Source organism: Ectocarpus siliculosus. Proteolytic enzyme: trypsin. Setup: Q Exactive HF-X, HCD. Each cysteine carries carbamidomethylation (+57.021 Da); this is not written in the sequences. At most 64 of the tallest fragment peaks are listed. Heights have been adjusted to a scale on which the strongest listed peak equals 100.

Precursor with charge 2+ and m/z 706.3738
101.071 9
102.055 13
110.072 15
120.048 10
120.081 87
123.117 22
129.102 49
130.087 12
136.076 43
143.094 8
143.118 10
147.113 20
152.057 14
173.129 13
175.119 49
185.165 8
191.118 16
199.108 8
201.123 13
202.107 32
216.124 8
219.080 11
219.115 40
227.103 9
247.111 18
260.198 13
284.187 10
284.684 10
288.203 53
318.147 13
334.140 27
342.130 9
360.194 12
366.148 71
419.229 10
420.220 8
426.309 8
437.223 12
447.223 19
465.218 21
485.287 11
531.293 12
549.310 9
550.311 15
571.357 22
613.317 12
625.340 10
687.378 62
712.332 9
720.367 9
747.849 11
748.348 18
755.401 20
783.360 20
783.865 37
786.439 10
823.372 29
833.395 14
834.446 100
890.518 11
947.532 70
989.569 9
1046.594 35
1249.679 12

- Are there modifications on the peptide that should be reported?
  Yes, as follows: oxidation on M3.

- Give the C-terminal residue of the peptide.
  The residue is arginine (R).

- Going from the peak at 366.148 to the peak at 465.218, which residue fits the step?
  The match is valine (V): gap 99.070, residue mass 99.068.

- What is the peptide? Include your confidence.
  - FAM[Oxidation]VLFGVQDLR: very high

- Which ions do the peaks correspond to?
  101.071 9 imm. Q
102.055 13 ?
110.072 15 ?
120.048 10 ?
120.081 87 imm. F
123.117 22 ?
129.102 49 ?
130.087 12 ?
136.076 43 ?
143.094 8 ?
143.118 10 ?
147.113 20 ?
152.057 14 ?
173.129 13 ?
175.119 49 y1
185.165 8 ?
191.118 16 a2
199.108 8 ?
201.123 13 ?
202.107 32 ?
216.124 8 ?
219.080 11 int(AM[Oxidation])
219.115 40 b2
227.103 9 ?
247.111 18 int(M[Oxidation]V)
260.198 13 ?
284.187 10 ?
284.684 10 ?
288.203 53 y2
318.147 13 int(AM[Oxidation]V)
334.140 27 ?
342.130 9 ?
360.194 12 int(M[Oxidation]VL)
366.148 71 b3
419.229 10 ?
420.220 8 ?
426.309 8 ?
437.223 12 a4
447.223 19 ?
465.218 21 b4
485.287 11 ?
531.293 12 y4
549.310 9 ?
550.311 15 ?
571.357 22 ?
613.317 12 ?
625.340 10 ?
687.378 62 y6
712.332 9 ?
720.367 9 ?
747.849 11 ?
748.348 18 ?
755.401 20 ?
783.360 20 ?
783.865 37 ?
786.439 10 ?
823.372 29 ?
833.395 14 ?
834.446 100 y7
890.518 11 ?
947.532 70 y8
989.569 9 ?
1046.594 35 y9
1249.679 12 ?

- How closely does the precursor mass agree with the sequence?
  The theoretical value, m/z 706.3738, yields a relative error of +0.1 ppm.

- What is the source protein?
  Phenylalanine--tRNA ligase alpha subunit (Esi_0177_0023, D7FN85), residues 405 to 416.

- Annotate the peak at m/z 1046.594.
  m/z 1046.594 is due to y9, that is, the last 9 residues (VLFGVQDLR), charge 1+.